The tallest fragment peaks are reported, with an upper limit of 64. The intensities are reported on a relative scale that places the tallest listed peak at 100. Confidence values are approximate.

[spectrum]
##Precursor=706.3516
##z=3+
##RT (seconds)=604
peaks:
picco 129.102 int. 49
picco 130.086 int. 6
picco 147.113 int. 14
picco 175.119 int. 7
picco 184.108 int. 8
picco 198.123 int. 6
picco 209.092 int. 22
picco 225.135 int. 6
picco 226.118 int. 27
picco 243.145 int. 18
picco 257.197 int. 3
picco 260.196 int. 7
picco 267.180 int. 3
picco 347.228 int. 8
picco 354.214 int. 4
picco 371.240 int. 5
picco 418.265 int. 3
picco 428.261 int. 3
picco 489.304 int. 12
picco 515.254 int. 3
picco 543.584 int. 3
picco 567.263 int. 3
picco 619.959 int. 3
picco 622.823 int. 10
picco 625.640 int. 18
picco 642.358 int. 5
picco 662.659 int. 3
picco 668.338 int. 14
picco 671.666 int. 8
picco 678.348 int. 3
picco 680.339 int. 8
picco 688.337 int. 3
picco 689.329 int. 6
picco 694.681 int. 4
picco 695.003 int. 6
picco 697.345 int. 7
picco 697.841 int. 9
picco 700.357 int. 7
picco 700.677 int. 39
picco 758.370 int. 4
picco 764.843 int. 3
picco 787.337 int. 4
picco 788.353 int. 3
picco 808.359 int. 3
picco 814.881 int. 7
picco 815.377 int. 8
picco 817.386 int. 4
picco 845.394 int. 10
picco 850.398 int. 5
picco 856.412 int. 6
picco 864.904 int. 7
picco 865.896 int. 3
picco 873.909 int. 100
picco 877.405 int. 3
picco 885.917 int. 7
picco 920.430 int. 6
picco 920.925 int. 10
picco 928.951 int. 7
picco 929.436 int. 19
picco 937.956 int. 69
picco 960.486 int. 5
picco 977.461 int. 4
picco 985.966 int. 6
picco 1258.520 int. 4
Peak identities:
| m/z | ion |
|---|---|
| 147.113 | y1 +K |
| 260.196 | y2 +L |
| 347.228 | y3 +S |
| 418.265 | y4 +A |
| 489.304 | y5 +A |
| 960.486 | y9 |
| 622.823 | y11++ +RQ |
| 680.339 | y12++ +D |
| 845.394 | y16++ |
| 873.909 | y17++ +G |
| 937.956 | y18++ +K |
| 625.640 | y18+++ |
| 668.338 | y19+++ +K |
| 243.145 | b2 +NK |
| 371.240 | b3 +K |
| 428.261 | b4 +G |
| 758.370 | b8 |
| 515.254 | b10++ +DR |
| 814.881 | b15++ |
| 850.398 | b16++ +A |
| 885.917 | b17++ +A |
| 929.436 | b18++ +S |
| 985.966 | b19++ +L |
| 129.102 | y1-H2O |
| 130.086 | y1-NH3 |
| 864.904 | y17-H2O++ |
| 928.951 | y18-H2O++ |
| 225.135 | b2-H2O |
| 226.118 | b2-NH3 |
| 354.214 | b3-NH3 |
| 877.405 | b17-NH3++ |
| 920.430 | b18-H2O++ |
| 920.925 | b18-NH3++ |
| 977.461 | b19-NH3++ |
| 700.357 | precursor-H2O+++ |
| 700.677 | precursor-NH3+++ |
| 257.197 | internal KK |
| 815.377 | b15++ isotope |
Best match: NKKGGGSEDRQPMQDAASLK
Confidence in the match: 0.99
Other candidates: none in contention
Formula: C85H145N29O32S; Precursor mass error: -0.1 ppm; Intensity explained: 80%; Bonds covered: 13 of 19; Protein's organism: Akkermansia muciniphila; Observed mass: 2116.033 Da; Residues the ladder does not order: G5-E8, P12-D15

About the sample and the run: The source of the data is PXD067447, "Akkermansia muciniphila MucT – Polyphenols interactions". Organism of origin: Akkermansia muciniphila ATCC BAA-835. The sample: strain: MucT (ATCC BAA-835); material: cells; medium: basal medium; treatment: vehicle control; time: 12 h. Digest: trypsin. Instrument and fragmentation method: Orbitrap Exploris 480, HCD.